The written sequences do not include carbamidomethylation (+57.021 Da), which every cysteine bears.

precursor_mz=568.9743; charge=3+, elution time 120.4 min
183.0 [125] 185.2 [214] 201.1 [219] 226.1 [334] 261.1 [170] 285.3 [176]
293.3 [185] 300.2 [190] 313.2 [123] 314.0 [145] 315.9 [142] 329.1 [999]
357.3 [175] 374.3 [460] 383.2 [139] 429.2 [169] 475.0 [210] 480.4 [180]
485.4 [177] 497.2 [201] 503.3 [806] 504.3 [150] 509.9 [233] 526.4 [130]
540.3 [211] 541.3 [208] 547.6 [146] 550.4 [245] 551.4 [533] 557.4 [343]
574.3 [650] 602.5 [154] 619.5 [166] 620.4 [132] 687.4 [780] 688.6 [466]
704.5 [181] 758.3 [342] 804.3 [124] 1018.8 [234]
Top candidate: KTVPMFNEALAELNK (0.99)
Formula: C76H125N19O23S | Precursor error: +5.5 ppm | Cleavages seen: 9 of 14 | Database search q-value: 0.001 | Protein's organism: Escherichia coli | Neutral mass: 1703.901 Da | Peptide ends: one end was not made by the enzyme
Fragment matches:
261.1  y2
329.1  b3
357.3  y3-NH3
374.3  y3
503.3  y4
504.3  y4 isotope
509.9  b9^2
540.3  b5-NH3
557.4  b5
574.3  y5
687.4  y6
704.5  b6
758.3  y7

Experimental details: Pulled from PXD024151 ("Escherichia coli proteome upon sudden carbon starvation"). The biological source of the sample is Escherichia coli. The sample: material: cells. Protease used: trypsin. Spectra were recorded on LTQ Orbitrap Elite using CID fragmentation. Expect fragment mass errors of up to 0.5 m/z.